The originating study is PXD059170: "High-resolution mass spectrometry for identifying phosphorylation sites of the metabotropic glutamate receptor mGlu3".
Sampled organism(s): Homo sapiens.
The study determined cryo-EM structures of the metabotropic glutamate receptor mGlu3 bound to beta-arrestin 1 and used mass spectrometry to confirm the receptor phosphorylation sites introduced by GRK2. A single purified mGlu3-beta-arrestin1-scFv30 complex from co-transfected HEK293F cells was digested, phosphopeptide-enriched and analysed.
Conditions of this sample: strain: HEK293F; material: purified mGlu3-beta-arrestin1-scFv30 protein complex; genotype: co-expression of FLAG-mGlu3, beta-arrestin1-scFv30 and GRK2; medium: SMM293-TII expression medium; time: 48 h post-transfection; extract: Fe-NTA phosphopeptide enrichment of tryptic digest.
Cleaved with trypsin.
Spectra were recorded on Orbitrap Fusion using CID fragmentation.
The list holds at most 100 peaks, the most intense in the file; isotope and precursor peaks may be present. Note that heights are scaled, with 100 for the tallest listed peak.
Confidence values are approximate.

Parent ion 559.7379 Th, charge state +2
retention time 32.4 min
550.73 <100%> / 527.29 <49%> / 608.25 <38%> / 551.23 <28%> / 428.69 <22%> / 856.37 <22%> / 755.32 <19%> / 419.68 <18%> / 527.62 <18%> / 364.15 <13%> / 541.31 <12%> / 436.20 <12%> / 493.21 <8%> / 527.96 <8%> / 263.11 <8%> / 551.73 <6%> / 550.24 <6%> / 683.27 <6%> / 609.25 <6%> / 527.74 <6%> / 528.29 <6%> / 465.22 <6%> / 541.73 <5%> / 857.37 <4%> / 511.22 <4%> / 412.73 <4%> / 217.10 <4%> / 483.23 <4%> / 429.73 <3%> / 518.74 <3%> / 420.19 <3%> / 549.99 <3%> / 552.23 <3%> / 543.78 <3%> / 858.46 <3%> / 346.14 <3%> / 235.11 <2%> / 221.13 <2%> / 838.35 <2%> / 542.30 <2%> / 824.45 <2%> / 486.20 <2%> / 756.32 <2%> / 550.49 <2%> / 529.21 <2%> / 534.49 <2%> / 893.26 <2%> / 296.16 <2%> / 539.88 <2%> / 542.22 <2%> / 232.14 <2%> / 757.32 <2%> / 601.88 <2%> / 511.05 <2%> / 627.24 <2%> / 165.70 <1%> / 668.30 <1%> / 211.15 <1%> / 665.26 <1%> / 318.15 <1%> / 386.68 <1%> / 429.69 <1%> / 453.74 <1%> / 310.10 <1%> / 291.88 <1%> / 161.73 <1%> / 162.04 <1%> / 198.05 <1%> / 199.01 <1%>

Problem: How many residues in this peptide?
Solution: 10 amino acid residues.

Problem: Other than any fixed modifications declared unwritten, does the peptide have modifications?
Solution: Yes, modified as follows: oxidation on M8.

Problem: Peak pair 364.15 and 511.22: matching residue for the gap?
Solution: The residue mass of phenylalanine (F) is 147.07, which matches the gap of 147.07.

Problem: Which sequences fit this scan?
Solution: FDTFGDGM(ox)GR - 99%

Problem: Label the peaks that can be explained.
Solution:
ion	m/z
y2	232.14
y4	436.20
y6	608.25
y7	755.32
y8	856.37
y8^2+	428.69
y9^2+	486.20
b2	263.11
b3	364.15
b4	511.22
b6	683.27
y8-H2O	838.35
y8-H2O^2+	419.68
b3-H2O	346.14
b4-H2O	493.21
b5-H2O	550.24
b6-H2O	665.26
a2	235.11
a4	483.23
precursor-CH4SO^2+	527.74
precursor-H2O^2+	550.73
y8-H2O^2+ M+1	420.19
precursor-H2O^2+ M+1	551.23
precursor-H2O^2+ M+2	551.73
precursor-H2O^2+ M+3	552.23
y6 M+1	609.25
y7 M+1	756.32
y7 M+2	757.32
y8 M+1	857.37

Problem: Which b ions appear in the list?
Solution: b2, b3, b4 and b6.

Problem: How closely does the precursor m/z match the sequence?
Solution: Against the calculated m/z of 559.7322, the error is +10.2 ppm.

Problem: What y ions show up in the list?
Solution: y2, y4, y6, y7, y8 and y9.